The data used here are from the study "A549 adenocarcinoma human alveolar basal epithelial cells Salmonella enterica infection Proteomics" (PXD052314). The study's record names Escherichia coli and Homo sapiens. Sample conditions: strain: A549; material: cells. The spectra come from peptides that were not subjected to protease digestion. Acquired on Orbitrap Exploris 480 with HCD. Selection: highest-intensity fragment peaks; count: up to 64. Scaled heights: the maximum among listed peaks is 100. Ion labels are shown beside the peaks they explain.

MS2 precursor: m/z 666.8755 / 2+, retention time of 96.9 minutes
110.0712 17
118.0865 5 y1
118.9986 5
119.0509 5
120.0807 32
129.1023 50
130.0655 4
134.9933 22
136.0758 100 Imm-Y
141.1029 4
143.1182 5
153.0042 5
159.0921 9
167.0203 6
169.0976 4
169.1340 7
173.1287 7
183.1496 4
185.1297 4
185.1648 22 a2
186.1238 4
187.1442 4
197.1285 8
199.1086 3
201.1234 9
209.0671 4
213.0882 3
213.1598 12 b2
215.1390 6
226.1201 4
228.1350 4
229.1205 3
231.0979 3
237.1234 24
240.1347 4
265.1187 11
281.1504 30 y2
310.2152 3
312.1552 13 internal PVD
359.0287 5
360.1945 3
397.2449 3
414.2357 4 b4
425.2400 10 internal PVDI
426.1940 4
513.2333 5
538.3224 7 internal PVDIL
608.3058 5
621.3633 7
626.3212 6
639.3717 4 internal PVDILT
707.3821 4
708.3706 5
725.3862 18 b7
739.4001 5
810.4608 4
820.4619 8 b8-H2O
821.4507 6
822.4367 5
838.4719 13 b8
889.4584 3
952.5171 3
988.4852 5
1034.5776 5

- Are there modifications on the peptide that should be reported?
  No, nothing to report.

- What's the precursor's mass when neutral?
  By the relation M = (m/z − 1.00728) × 2, M is 1331.736 Da.

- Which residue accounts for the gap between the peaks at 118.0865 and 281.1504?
  The gap comes to 163.0639. The residue that fits is tyrosine (Y), residue mass 163.0633.

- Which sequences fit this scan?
  IVSNPVDILTYV [high]

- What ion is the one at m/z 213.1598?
  The peak at m/z 213.1598 belongs to b2, i.e. the first 2 residues (IV), charge 1+.

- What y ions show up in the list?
  y1 and y2.

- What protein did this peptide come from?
  L-lactate dehydrogenase A-like 6B (LDHAL6B, Q9BYZ2, Homo sapiens), residues 184 to 195; the same sequence is also encoded elsewhere (other genes: 1).